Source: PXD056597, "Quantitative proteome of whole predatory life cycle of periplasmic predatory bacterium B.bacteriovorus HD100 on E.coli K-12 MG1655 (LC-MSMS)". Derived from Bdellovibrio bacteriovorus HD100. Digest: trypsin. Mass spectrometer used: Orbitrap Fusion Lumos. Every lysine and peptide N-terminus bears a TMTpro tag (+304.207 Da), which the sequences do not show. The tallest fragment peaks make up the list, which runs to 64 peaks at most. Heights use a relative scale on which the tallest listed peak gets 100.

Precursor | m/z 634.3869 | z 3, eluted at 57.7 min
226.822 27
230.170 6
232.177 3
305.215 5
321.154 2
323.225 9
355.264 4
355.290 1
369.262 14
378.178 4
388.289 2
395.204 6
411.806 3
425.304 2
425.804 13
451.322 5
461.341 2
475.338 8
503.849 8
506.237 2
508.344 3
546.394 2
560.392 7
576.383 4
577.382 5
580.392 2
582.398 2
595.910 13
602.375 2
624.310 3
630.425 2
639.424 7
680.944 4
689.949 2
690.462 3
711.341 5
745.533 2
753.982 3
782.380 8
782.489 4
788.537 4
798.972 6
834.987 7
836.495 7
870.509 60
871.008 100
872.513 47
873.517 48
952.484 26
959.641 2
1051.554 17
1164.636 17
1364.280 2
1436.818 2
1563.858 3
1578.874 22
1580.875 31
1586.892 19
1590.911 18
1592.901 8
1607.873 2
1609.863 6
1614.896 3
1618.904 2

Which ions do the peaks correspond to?
395.204 y3; 624.310 y5; 711.341 y6; 782.380 y7; 952.484 y9; 1051.554 y10; 1164.636 y11; 369.262 b1 2+; 425.804 b2 2+; 475.338 b3 2+; 503.849 b4 2+; 560.392 b5 2+; 595.910 b6 2+; 639.424 b7 2+; 689.949 b8 2+; 753.982 b9 2+; 782.489 b10 2+; 321.154 y2-NH3; 378.178 y3-NH3; 506.237 y4-NH3; 630.425 b7-H2O 2+; 680.944 b8-H2O 2+; 305.215 cleaved tag

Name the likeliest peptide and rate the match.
{"KIVGLASTQGYR": "99%"}

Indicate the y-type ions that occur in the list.
y3, y5, y6, y7, y9, y10 and y11.

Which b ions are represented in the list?
b1, b2, b3, b4, b5, b6, b7, b8, b9 and b10.